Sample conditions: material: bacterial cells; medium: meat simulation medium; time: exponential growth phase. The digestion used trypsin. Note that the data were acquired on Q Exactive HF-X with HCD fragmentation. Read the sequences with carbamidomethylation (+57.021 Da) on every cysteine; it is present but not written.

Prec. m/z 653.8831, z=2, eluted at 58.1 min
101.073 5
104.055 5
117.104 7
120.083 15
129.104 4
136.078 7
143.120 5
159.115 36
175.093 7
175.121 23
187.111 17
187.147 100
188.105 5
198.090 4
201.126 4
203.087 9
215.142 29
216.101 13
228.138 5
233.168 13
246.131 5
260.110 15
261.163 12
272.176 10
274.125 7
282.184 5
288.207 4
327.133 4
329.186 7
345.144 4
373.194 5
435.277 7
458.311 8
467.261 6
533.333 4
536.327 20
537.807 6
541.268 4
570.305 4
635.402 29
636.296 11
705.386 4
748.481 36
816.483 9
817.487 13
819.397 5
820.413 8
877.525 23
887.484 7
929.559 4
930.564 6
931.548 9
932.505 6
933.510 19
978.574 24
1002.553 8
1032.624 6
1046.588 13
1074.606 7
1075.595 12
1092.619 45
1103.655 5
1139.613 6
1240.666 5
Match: TLNTEIVTFLR, 99%
Modified residues: none | Precursor error: +17.1 ppm | Bonds covered: 9 of 10 | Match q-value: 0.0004 | Order not shown by the fragments: T1-L2
Assigned peaks: {"175.12": "y1", "288.21": "y2", "435.28": "y3", "536.33": "y4", "635.40": "y5", "748.48": "y6", "877.53": "y7", "978.57": "y8", "1092.62": "y9", "215.14": "b2", "329.19": "b3", "1074.61": "y9-H2O", "1075.60": "y9-NH3", "537.81": "y9-H2O++", "541.27": "b5-H2O", "187.15": "a2", "188.11": "internal NT-CO", "198.09": "internal NT-H2O", "201.13": "internal VT", "216.10": "internal NT", "228.14": "internal LN", "233.17": "internal FL-CO", "261.16": "internal FL", "327.13": "internal NTE-H2O", "345.14": "internal NTE", "120.08": "Imm-F"}